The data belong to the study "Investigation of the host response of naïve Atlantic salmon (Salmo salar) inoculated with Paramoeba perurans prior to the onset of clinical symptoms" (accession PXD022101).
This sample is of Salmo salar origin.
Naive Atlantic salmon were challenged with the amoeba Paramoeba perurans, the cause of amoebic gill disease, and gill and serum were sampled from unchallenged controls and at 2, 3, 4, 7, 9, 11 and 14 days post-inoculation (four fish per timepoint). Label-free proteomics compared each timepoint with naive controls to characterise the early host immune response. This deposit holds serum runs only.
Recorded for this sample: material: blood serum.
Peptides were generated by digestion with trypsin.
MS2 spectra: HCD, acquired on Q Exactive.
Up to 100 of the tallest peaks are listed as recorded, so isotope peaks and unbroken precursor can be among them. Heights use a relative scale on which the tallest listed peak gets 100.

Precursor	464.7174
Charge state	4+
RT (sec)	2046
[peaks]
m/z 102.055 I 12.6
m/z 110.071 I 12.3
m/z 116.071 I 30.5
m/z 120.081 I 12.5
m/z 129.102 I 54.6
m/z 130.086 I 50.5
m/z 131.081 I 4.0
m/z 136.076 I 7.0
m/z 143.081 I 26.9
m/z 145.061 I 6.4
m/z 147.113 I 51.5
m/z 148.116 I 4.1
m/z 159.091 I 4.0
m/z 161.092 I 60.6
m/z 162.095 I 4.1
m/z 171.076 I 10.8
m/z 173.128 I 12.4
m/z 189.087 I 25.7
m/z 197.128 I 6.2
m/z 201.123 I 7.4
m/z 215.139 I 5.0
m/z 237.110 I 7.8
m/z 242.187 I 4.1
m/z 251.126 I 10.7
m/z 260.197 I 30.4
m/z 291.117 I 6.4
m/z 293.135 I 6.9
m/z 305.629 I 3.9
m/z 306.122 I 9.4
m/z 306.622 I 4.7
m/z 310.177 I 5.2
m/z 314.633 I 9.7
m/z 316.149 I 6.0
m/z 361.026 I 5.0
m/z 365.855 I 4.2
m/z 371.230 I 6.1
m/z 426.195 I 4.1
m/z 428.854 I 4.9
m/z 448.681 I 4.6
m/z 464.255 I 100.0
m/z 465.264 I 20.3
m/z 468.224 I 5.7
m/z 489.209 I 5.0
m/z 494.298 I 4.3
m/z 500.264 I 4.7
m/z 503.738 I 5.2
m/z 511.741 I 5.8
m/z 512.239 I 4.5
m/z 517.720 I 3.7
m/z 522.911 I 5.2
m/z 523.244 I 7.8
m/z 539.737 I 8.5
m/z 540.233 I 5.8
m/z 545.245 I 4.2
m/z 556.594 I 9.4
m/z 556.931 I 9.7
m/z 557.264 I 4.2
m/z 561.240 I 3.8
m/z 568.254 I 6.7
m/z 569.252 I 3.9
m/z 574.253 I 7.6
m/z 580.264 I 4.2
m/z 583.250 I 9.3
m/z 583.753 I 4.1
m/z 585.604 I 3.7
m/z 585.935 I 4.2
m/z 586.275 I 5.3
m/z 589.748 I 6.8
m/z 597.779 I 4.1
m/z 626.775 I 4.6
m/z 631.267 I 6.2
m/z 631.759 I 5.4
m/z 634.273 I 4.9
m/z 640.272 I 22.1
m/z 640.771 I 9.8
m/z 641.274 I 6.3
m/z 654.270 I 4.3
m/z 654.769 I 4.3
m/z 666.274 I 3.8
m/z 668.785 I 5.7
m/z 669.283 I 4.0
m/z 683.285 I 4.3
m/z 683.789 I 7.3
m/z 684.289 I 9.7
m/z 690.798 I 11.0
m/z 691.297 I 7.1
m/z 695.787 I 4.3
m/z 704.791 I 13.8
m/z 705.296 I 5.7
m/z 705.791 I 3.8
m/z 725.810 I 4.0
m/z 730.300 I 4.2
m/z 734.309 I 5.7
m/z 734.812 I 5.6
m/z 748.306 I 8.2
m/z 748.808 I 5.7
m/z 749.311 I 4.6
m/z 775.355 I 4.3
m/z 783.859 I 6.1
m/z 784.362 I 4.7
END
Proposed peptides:
#1 TSTGNFLHVGVDSNELK with a calcium ion in place of two protons (+37.947 Da) (unlocalised) 0.90
Annotated peaks:
102.055,imm(E)
110.071,imm(H)
120.081,imm(F)
129.102,y1-H2O
130.086,y1-NH3
147.113,y1
148.116,y1 13C
161.092,a2
162.095,a2 13C
171.076,b2-H2O
189.087,b2
242.187,y2-H2O
260.197,y2
371.230,y3-H2O
522.911,y14+++
523.244,y14+++ 13C
556.594,y15+++
556.931,y15+++ 13C
557.264,y15+++ 13C2
568.254,y10++
585.604,y16+++
585.935,y16+++ 13C
586.275,y16+++ 13C2
734.309,b14++
734.812,b14++ 13C
775.355,y14-NH3++
783.859,y14++
784.362,y14++ 13C